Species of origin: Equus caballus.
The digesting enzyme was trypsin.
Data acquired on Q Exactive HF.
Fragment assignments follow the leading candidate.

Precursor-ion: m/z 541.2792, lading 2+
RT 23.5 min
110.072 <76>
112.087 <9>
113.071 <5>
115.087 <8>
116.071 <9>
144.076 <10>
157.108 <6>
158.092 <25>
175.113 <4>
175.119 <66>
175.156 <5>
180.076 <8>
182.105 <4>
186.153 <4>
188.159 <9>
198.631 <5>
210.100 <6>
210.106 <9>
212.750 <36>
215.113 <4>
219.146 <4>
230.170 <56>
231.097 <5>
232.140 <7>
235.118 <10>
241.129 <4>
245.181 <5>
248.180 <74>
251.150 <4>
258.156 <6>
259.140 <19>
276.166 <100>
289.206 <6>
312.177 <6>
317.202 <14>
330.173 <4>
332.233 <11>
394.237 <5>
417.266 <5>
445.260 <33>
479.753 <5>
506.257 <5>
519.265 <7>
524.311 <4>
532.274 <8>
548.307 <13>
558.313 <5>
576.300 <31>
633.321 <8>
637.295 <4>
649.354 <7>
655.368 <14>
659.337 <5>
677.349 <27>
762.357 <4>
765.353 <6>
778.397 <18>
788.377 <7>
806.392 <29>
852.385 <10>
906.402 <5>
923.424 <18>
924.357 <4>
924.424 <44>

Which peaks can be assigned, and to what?
175.119 = y1+, 276.166 = y2+, 506.257 = y4+, 637.295 = y5+, 765.353 = y6+, 317.202 = b1+, 445.260 = b2+, 576.300 = b3+, 677.349 = b4+, 806.392 = b5+, 157.108 = y1-H2O+, 158.092 = y1-NH3+, 258.156 = y2-H2O+, 259.140 = y2-NH3+, 659.337 = b4-H2O+, 788.377 = b5-H2O+, 289.206 = a1+, 417.266 = a2+, 548.307 = a3+, 649.354 = a4+, 778.397 = a5+, 532.274 = prec-H2O++, 231.097 = int. TE, 112.087 = imm. R-NH3, 230.170 = whole tag

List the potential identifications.
[TMT6plex]-SQMTETR
How sure: secure, 99%

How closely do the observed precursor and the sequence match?
Theoretical m/z 541.2791; mass error +0.2 ppm.

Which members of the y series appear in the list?
y1, y2, y4, y5 and y6.

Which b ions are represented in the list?
b1, b2, b3, b4 and b5.